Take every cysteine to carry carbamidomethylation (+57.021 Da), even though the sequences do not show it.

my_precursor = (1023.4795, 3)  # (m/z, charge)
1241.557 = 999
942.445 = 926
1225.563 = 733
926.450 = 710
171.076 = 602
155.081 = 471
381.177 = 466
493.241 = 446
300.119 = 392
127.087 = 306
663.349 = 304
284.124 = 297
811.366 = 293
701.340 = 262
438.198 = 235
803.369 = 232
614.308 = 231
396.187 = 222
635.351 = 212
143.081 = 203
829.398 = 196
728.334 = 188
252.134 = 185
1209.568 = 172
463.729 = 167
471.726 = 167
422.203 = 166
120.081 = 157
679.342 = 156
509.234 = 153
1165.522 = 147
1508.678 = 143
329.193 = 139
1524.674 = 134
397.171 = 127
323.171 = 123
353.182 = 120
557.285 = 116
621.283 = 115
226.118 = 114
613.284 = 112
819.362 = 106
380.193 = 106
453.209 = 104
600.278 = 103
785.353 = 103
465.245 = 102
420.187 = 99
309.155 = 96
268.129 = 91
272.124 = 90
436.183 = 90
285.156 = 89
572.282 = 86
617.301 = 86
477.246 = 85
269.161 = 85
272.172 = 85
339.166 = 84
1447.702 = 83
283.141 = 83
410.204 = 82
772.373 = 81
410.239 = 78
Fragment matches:
- y2, 272.172
- y3, 329.193
- y5, 557.285
- y6, 614.308
- y7, 701.340
- y8, 772.373
- y9, 829.398
- y10, 942.445
- y10^2, 471.726
- y13, 1241.557
- y13^2, 621.283
- y16, 1524.674
- y17^2, 811.366
- b8, 663.349
- b16, 1447.702
- b4-18, 323.171
- a8, 635.351
- PGA internal, 226.118
- GPP internal, 252.134
- P[Oxidation]GP internal, 268.129
- GPQ internal, 283.141
- PGE internal, 284.124
- GEP[Oxidation] internal, 300.119
- GPPG internal, 309.155
- PGAP[Oxidation] internal, 339.166
- QGPP internal, 380.193
- PPGE internal, 381.177
- P[Oxidation]GPQ internal, 396.187
- PGEP[Oxidation] internal, 397.171
- P[Oxidation]GPPG internal, 422.203
- P[Oxidation]GPQG internal, 453.209
- P[Oxidation]GPPGA internal, 493.241
- P[Oxidation]GPQGF internal, 600.278
- immonium F, 120.081
Top hit: GLP[Oxidation]GPPGAP[Oxidation]GPQGFQGPPGEP[Oxidation]GEP[Oxidation]GASGPMGPR
Certainty: less likely
Lower-ranked matches: GLP[Oxidation]GPPGAP[Oxidation]GPQGFQGPP[Oxidation]GEPGEP[Oxidation]GASGPMGPR (less likely)
Positional isomers that this scan does not fully resolve.

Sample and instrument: The biological material was derived from Homo sapiens. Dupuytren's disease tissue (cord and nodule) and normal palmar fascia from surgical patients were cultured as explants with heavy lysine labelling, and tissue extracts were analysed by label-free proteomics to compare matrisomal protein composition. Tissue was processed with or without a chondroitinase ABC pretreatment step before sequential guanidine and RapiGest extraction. Experimental condition: material: Dupuytren's cord explant tissue; clinical group: Dupuytren's disease. Peptides were generated by digestion with trypsin. The peptides were measured on Q Exactive.